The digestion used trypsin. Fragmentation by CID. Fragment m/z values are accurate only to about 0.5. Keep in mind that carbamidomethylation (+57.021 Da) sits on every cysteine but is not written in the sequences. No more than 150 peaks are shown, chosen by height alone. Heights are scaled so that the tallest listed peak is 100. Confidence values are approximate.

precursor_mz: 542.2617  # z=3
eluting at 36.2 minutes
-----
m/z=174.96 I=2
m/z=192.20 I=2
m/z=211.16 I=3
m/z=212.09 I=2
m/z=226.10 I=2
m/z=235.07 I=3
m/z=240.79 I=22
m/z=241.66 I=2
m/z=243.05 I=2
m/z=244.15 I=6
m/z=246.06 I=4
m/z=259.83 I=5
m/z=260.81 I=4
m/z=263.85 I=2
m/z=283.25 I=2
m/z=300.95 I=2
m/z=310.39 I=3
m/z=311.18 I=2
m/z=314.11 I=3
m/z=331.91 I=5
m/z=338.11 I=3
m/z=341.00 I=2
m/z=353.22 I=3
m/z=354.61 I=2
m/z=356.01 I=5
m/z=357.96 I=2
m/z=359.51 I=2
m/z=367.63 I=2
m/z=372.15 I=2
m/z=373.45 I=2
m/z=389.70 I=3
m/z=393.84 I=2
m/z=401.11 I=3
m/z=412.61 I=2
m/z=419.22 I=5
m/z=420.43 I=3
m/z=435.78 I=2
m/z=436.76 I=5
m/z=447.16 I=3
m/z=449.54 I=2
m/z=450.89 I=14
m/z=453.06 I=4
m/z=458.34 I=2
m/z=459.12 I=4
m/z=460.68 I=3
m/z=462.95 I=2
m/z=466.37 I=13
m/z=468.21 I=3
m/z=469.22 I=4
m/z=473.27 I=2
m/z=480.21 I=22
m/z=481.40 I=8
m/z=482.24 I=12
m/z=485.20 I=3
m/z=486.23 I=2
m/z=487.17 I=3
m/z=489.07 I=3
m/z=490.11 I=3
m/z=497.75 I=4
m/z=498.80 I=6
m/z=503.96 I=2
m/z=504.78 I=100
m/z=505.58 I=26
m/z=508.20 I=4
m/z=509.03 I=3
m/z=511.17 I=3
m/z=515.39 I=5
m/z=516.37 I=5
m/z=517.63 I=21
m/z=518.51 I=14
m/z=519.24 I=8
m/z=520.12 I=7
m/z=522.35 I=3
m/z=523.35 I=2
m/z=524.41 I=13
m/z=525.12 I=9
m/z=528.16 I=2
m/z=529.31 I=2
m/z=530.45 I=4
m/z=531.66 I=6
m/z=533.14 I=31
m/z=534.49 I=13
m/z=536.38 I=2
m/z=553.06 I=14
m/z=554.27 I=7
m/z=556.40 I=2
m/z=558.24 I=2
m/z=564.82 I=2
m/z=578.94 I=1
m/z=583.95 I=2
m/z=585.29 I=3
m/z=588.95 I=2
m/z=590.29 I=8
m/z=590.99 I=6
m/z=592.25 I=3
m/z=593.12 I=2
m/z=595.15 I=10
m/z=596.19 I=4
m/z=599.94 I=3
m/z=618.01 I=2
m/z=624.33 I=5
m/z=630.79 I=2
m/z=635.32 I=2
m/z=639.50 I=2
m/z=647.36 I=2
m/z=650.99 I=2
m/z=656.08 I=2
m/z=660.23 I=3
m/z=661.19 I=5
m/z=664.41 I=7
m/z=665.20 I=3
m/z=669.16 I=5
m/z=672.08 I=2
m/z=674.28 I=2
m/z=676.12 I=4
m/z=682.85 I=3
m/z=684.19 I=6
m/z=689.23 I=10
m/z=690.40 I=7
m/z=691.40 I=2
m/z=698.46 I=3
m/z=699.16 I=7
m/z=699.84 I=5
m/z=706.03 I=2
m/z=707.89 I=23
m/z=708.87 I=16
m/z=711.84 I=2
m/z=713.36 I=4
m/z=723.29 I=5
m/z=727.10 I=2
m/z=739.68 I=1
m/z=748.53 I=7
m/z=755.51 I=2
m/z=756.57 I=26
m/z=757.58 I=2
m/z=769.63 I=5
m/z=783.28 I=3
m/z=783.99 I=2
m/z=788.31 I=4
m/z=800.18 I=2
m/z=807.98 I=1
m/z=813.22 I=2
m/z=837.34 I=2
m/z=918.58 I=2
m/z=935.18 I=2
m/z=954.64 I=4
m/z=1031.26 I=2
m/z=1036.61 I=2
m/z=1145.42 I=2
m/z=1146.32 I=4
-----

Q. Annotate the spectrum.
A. y(1) 174.96, y(2) 246.06, y(4) 480.21, y(4)²⁺ 240.79, y(5) 595.15, y(6) 723.29, y(9)²⁺ 533.14, y(12)²⁺ 707.89, y(13)²⁺ 756.57, y(13)³⁺ 504.78, b(2) 211.16, b(6) 689.23, b(7) 788.31, b(10) 1145.42, y(9)-H2O²⁺ 524.41, y(12)-H2O³⁺ 466.37, y(4) iso1 481.40, y(5) iso1 596.19

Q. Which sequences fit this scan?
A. IPSFDEVNQDPHAR
Chance of being right: 0.99

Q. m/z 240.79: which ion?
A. The peak at m/z 240.79 comes from y(4)²⁺, that is, the last 4 residues (PHAR), charge 2+.

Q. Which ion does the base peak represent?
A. m/z 504.78 = y(13)³⁺; the last 13 residues (PSFDEVNQDPHAR), charge 3+.